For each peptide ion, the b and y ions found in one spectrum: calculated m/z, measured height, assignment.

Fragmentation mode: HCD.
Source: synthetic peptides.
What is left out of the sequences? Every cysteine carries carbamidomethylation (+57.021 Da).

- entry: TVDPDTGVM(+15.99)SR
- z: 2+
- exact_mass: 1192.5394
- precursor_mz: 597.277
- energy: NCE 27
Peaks
175.119   2.0 y1
201.123   46.0 b2
262.151   3.0 y2
316.150   37.0 b3
391.179   1.0 y7 2+
409.186   6.0 y3
439.705   72.0 y8 2+
497.219   48.0 y9 2+
508.255   4.0 y4
565.276   24.0 y5
666.324   23.0 y6
781.351   16.0 y7
878.404   100.0 y8
993.431   77.0 y9
END

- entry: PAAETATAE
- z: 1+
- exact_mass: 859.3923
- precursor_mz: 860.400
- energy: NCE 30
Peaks
169.097   20.0 b2
240.134   48.0 b3
320.145   18.0 y3
369.177   100.0 b4
470.225   57.0 b5
541.262   49.0 b6
642.309   24.0 b7
713.346   20.0 b8
END

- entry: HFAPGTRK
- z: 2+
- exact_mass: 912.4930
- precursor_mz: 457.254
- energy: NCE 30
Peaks
147.113   4.0 y1
279.672   6.0 y5 2+
285.135   83.0 b2
356.172   14.0 b3
384.201   6.0 b7 2+
388.724   1.0 y7 2+
461.283   1.0 y4
558.336   55.0 y5
629.373   100.0 y6
776.441   70.0 y7
END

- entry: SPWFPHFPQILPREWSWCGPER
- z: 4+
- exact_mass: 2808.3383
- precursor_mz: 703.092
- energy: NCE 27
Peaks
175.119   7.5 y1
185.092   22.5 b2
371.171   15.0 b3
376.679   10.0 b6 2+
450.214   7.5 b7 2+
458.236   7.5 y4
518.240   7.5 b4
618.266   10.0 y5
637.649   80.0 y15 3+
675.853   7.5 b11 2+
730.330   37.5 y11 2+
732.358   22.5 y17 3+
752.352   12.5 b6
764.709   82.5 y18 3+
786.872   20.0 y12 2+
813.732   27.5 y19 3+
843.414   32.5 y13 2+
875.758   52.5 y20 3+
899.420   25.0 b7
907.444   15.0 y14 2+
955.970   100.0 y15 2+
1003.507   5.0 b16 2+
1029.504   15.0 y16 2+
1146.560   12.5 y18 2+
END

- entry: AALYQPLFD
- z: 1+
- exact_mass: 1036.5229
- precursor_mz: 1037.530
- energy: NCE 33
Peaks
143.081   6.0 b2
256.166   68.0 b3
281.113   42.0 y2
394.197   9.0 y3
419.229   22.0 b4
491.250   100.0 y4
547.287   8.0 b5
619.309   7.0 y5
644.340   5.0 b6
757.424   4.0 b7
904.493   1.0 b8
END

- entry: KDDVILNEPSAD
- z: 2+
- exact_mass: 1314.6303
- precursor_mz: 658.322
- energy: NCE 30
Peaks
134.045   11.0 y1
205.082   26.0 y2
244.129   10.0 b2
292.114   9.0 y3
359.156   12.0 b3
389.167   100.0 y4
458.225   12.0 b4
464.243   4.0 b8 2+
512.769   2.0 b9 2+
518.209   9.0 y5
571.309   38.0 b5
632.252   4.0 y6
684.393   29.0 b6
745.336   8.0 y7
798.436   14.0 b7
927.478   43.0 b8
1111.563   8.0 b10
END